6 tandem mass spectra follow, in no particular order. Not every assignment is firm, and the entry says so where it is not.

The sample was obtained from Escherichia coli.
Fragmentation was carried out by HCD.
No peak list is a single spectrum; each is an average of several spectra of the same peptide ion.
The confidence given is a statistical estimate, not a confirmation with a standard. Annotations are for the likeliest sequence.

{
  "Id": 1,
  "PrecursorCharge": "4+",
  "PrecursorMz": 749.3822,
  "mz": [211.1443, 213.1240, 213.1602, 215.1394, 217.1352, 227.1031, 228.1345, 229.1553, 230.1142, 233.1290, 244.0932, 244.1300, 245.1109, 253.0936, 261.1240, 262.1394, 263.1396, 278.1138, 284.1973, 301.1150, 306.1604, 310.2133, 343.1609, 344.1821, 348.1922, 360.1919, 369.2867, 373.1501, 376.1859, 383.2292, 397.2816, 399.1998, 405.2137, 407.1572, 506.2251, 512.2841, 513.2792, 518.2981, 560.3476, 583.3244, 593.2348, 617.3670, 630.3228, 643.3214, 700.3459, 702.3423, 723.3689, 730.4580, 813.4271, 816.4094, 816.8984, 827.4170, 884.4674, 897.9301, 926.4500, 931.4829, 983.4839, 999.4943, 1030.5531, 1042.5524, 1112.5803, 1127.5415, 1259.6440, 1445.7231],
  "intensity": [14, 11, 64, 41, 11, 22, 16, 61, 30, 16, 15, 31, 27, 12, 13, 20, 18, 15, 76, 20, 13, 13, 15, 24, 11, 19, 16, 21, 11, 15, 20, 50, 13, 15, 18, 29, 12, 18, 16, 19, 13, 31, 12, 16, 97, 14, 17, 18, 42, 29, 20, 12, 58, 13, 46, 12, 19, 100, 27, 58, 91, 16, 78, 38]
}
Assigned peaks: 262.1394 is y2+ +DK | 399.1998 is y3+ +H | 512.2841 is y4+ +L | 643.3214 is y5+ +M | 700.3459 is y6+ +G | 813.4271 is y7+ +L | 884.4674 is y8+ +A | 999.4943 is y9+ +D | 1112.5803 is y10+ +L | 1259.6440 is y11+ +F | 630.3228 is y11++ | 1445.7231 is y12+ +W | 723.3689 is y12++ | 816.4094 is y14++ +GE | 897.9301 is y15++ +Y | 926.4500 is y16++ +G | 213.1602 is b2+ +IV | 284.1973 is b3+ +A | 397.2816 is b4+ +L | 560.3476 is b5+ +Y | 617.3670 is b6+ +G | 730.4580 is b7+ +L | 1030.5531 is b10+ +GDQ | 244.1300 is y2-H2O+ | 245.1109 is y2-NH3+ | 369.2867 is a4+ | 228.1345 is int. GLG | 244.0932 is int. DQ | 253.0936 is int. HD | 278.1138 is int. GYG | 301.1150 is int. GDQ | 343.1609 is int. GLGD | 348.1922 is int. ALY | 373.1501 is int. GEW | 376.1859 is int. FLD | 405.2137 is int. ALYG | 407.1572 is int. GYGE | 513.2792 is y4+ isotope | 816.8984 is y14++ isotope
Leading candidate: IVALYGLGDQLGYGEWFLDALGMLHDK (prob. 99%)

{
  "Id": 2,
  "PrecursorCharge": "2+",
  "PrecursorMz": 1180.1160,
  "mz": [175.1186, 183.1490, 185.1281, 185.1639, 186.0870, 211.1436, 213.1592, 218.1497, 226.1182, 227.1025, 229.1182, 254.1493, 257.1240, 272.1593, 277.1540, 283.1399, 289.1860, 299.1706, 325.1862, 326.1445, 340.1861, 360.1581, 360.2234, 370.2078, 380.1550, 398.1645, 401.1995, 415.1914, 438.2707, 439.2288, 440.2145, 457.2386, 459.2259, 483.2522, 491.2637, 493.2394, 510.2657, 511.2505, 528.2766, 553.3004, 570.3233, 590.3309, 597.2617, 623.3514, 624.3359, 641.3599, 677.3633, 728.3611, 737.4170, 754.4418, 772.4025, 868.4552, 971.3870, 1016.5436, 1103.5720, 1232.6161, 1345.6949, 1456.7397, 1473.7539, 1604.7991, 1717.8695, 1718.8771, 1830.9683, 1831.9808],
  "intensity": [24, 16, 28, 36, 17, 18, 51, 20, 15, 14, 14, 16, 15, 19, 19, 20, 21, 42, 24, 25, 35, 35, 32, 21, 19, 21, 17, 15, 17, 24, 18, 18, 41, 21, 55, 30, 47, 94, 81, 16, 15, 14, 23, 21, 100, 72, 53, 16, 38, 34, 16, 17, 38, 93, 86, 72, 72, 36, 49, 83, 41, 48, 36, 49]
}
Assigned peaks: 218.1497 is y2+ +AK | 289.1860 is y3+ +A | 360.2234 is y4+ +A | 491.2637 is y5+ +M | 590.3309 is y6+ +V | 677.3633 is y7+ +S | 1016.5436 is y10+ +PLE | 1103.5720 is y11+ +S | 1232.6161 is y12+ +E | 1345.6949 is y13+ +L | 1718.8771 is y16+ +LMQ[+0.9840] | 185.1281 is b2+ +IA | 299.1706 is b3+ +N | 370.2078 is b4+ +A | 457.2386 is b5+ +S | 528.2766 is b6+ +A | 641.3599 is b7+ +L | 754.4418 is b8+ +L | 272.1593 is y3-NH3+ | 1456.7397 is y14-H2O+ | 439.2288 is b5-H2O+ | 440.2145 is b5-NH3+ | 510.2657 is b6-H2O+ | 511.2505 is b6-NH3+ | 623.3514 is b7-H2O+ | 624.3359 is b7-NH3+ | 737.4170 is b8-NH3+ | 868.4552 is b9-NH3+ | 183.1490 is int. PL-CO | 186.0870 is int. AN | 211.1436 is int. PL | 257.1240 is int. ANA | 340.1861 is int. PLE
Leading candidate: IANASALLMQ[+0.9840]LESPLESVMAAAK (prob. 99%)

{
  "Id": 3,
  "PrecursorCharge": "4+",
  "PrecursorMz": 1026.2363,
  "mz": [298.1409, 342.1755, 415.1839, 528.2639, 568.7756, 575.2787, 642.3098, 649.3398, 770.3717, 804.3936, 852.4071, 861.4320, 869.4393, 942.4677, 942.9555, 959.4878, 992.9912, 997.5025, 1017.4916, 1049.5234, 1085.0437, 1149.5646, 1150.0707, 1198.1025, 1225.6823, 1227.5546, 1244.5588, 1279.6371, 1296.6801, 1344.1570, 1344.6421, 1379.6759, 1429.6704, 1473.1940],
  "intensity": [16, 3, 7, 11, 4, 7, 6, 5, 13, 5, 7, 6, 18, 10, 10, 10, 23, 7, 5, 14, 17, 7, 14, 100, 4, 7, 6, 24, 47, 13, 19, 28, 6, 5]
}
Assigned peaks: 575.2787 is y5+ | 959.4878 is y8+ +RVE | 804.3936 is y13++ | 942.4677 is y15++ +YL | 992.9912 is y16++ +T | 1049.5234 is y17++ +I | 1085.0437 is y18++ +A | 1149.5646 is y19++ +E | 1198.1025 is y20++ +P | 1279.6371 is y21++ +Y | 1344.1570 is y22++ +E | 1379.6759 is y23++ +A | 415.1839 is b4+ | 528.2639 is b5+ +I | 642.3098 is b6+ +N | 770.3717 is b7+ +Q | 869.4393 is b8+ +V | 1344.6421 is b12+ | 852.4071 is b8-NH3+ | 1227.5546 is b11-H2O+ | 298.1409 is int. PEA | 342.1755 is int. NQV | 942.9555 is y15++ isotope | 1150.0707 is y19++ isotope
Leading candidate: IEDGINQVQ[+0.9840]C[+57.0215]SVAEYPEAITYLLEQYDRVEAEEAR (prob. 55%) / IEDGIN[+0.9840]QVQC[+57.0215]SVAEYPEAITYLLEQYDRVEAEEAR (prob. 45%)
Positional isomers that this scan does not fully resolve.

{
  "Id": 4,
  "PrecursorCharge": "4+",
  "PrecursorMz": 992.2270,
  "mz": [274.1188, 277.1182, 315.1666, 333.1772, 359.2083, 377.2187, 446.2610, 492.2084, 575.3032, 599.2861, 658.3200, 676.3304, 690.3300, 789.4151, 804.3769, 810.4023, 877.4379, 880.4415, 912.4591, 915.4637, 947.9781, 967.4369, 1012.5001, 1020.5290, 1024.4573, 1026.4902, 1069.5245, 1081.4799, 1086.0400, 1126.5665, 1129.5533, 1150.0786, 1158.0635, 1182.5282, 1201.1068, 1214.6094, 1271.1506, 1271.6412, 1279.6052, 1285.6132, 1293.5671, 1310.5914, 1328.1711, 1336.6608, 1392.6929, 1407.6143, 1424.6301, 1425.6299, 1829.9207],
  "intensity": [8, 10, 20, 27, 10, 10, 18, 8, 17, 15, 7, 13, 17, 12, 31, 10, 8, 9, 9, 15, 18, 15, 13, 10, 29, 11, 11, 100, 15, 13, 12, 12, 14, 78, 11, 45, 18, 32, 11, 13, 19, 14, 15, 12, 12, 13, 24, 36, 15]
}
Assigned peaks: 333.1772 is y3+ +EGK | 446.2610 is y4+ +I | 575.3032 is y5+ +E | 690.3300 is y6+ +D | 804.3769 is y7+ +N | 967.4369 is y8+ +Y | 1024.4573 is y9+ +G | 1081.4799 is y10+ +G | 1182.5282 is y11+ +T | 1310.5914 is y12+ +Q | 676.3304 is b7+ | 789.4151 is b8+ +L | 1829.9207 is b17+ | 915.4637 is b17++ | 1020.5290 is b19++ +PL | 1150.0786 is b21++ +MQ | 1214.6094 is b22++ +E | 1271.1506 is b23++ +I | 1392.6929 is b25++ +N[+0.9840]Q | 315.1666 is y3-H2O+ | 1293.5671 is y12-NH3+ | 1407.6143 is y13-H2O+ | 658.3200 is b7-H2O+ | 277.1182 is int. FE | 599.2861 is int. PLMQE | 1271.6412 is b23++ isotope
Leading candidate: IGSFEAALLAYVDRDHAPLMQEIN[+0.9840]QTGGYNDEIEGK (prob. 98%)

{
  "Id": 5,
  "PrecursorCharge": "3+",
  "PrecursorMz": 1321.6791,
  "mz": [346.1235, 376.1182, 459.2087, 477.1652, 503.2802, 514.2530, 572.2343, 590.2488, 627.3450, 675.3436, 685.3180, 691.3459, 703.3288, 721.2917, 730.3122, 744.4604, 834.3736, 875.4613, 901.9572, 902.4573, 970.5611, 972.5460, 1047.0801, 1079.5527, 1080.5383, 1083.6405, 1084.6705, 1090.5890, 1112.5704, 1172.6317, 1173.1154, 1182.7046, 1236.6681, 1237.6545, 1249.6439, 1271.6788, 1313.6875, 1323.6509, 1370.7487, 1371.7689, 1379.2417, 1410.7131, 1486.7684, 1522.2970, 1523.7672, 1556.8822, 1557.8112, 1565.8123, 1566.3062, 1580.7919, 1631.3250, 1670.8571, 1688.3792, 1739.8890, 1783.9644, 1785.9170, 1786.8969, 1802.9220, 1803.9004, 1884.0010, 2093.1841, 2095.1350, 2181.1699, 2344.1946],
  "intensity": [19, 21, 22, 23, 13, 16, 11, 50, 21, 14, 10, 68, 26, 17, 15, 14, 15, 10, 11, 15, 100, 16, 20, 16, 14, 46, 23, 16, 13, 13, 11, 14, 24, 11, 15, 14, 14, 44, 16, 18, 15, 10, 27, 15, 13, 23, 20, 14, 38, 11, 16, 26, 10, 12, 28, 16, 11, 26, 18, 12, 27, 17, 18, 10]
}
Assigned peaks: 503.2802 is y4+ | 744.4604 is y6+ +LK | 970.5611 is y8+ +PE | 1083.6405 is y9+ +L | 1182.7046 is y10+ +V | 459.2087 is b4+ | 590.2488 is b5+ +M | 703.3288 is b6+ +L | 572.2343 is b5-H2O+ | 685.3180 is b6-H2O+ | 675.3436 is a6+ | 346.1235 is int. TDE | 376.1182 is int. DEM | 477.1652 is int. TDEM
Leading candidate: ITDEMLM[+15.9949]SASETLAQYSPLVLN[+0.9840]GEGLVLPELKDIQK (prob. 60%) / none of these (prob. 40%)

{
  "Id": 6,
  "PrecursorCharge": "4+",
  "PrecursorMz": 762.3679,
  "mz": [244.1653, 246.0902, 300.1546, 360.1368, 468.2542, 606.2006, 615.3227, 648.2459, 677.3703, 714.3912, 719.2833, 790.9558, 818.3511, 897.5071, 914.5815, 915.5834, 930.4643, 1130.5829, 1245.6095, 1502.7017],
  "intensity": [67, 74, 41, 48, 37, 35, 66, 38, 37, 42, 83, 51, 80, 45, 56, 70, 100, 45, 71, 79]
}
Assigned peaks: 244.1653 is y2+ +PK | 468.2542 is y4+ +SH | 615.3227 is y5+ +F | 714.3912 is y6+ +V | 930.4643 is y8+ +SE | 1130.5829 is y10+ +TV | 1245.6095 is y11+ +D | 1502.7017 is y13+ +EQ | 648.2459 is b5+ | 719.2833 is b6+ +A | 818.3511 is b7+ +V | 300.1546 is int. GEL
Leading candidate: IC[+57.0215]DC[+57.0215]VAVISNGELIEQDTVSEVFSHPK (prob. 90%)